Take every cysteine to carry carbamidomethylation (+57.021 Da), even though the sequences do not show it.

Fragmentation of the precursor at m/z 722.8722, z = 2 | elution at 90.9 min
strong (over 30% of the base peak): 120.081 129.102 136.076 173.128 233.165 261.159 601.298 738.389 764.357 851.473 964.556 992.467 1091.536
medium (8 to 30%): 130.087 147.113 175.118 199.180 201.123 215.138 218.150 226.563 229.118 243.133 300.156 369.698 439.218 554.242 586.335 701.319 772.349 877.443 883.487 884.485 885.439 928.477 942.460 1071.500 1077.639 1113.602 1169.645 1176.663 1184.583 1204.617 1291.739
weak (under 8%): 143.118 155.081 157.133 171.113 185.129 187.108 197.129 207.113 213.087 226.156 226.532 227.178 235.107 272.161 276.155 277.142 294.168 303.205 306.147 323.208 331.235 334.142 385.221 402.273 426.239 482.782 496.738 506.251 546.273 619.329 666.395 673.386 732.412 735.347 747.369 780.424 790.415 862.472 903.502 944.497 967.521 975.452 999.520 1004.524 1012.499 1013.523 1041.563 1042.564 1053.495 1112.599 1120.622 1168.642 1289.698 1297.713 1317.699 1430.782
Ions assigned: y_1 +K at 147.113, y_2 +E at 276.155, y_3 +Y at 439.218, y_4 +D at 554.242, y_5 +F at 701.319, y_6 +A at 772.349, y_7 +I at 885.439, y_8 +G at 942.460, y_9 +E at 1071.500, y_10 +I at 1184.583, b_2 +FI at 261.159, b_6 at 673.386, y_1-H2O at 129.102, y_1-NH3 at 130.087, y_9-H2O at 1053.495, a_2 at 233.165, IEG internal at 300.156, AFD internal at 334.142, immonium F at 120.081, immonium Y at 136.076
Peptide: FIIEGIAFDYEK 99%
Chemical formula: C70H101N13O20 | Monoisotopic mass: 1443.7286 Da | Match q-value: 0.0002 | Protein match: Cysteine synthase (Ferpe_1992, H9UEU7) | Residues: 29-40 | Precursor neutral mass: 1443.730 Da
Further peaks fit a co-eluting peptide: SIAYAIKVDEAGFVDPWGVK/3 at m/z 722.38, with b_2 at 201.123, b_3 at 272.161, y_3 at 303.205, y_5 at 586.335, y_9 at 1004.524

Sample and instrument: The material is from Fervidobacterium pennivorans DSM 9078. Digestion: trypsin. Acquisition was done on Orbitrap Exploris 480.